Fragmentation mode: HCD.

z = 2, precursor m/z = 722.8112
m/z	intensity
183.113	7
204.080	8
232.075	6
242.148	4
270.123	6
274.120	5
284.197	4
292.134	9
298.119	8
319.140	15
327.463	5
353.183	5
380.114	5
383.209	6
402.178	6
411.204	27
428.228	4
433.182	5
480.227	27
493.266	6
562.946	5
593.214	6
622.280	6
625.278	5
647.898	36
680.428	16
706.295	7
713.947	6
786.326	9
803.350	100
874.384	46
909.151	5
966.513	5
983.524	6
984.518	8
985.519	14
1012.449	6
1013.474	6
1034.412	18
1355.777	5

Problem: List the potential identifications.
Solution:
1) (pyro)-QWLC(cam)APLC(cam)NHY [very strong]

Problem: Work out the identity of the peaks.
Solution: {"internal C(cam)A-CO": 204.08, "internal C(cam)A": 232.08, "a2+": 270.12, "internal LC(cam)": 274.12, "b2+": 298.12, "y2+": 319.14, "a3+": 383.21, "y6++": 402.18, "b3+": 411.20, "y3+": 433.18, "y4+": 593.21, "internal PLC(cam)NH": 622.28, "y5+": 706.30, "y6-NH3+": 786.33, "y6+": 803.35, "y7+": 874.38, "b8+": 1012.45, "y8+": 1034.41}

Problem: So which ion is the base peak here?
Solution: The signal at m/z 803.350 corresponds to y6+, namely the last 6 residues (PLCNHY), charge 1+.